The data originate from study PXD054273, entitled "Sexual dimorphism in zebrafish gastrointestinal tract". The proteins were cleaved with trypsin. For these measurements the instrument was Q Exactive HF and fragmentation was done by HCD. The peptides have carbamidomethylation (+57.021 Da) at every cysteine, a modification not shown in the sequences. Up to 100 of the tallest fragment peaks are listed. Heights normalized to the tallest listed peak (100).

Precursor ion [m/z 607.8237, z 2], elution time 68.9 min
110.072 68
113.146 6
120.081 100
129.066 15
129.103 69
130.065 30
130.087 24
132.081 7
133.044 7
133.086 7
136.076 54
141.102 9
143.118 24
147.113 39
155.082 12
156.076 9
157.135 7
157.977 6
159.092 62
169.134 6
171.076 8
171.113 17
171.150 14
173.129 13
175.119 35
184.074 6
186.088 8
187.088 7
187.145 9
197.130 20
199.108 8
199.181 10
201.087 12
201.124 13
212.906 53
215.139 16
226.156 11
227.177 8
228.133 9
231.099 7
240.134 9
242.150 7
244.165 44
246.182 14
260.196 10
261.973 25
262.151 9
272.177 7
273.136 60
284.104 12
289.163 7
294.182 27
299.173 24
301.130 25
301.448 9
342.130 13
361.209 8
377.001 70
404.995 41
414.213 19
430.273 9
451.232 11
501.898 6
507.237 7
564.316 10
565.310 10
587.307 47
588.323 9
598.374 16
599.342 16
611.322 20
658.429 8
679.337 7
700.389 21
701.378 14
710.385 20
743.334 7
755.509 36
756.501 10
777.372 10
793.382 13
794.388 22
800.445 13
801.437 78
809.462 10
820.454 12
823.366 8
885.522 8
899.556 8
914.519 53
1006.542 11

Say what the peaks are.
mz,ion
147.113,y1 +K
246.182,y2 +V
361.209,y3 +D
587.307,y5 +PE
700.389,y6 +L
801.437,y7 +T
914.519,y8 +L
301.130,b2 +NW
414.213,b3 +L
129.103,y1-H2O
130.087,y1-NH3
284.104,b2-NH3
611.322,b5-NH3
273.136,a2
342.130,int PED
159.092,W immonium

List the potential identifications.
NWLTLPEDVK
Estimated probability: 0.99

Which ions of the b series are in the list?
b2 and b3.

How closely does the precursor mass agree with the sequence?
The calculated m/z equals 607.8244; accordingly, the error equals -1.2 ppm.

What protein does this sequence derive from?
Glycine N-methyltransferase (gnmt, Q6P607), residues 117 to 126.

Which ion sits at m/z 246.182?
m/z 246.182 is identified as y2, representing the last 2 residues (VK), charge 1+.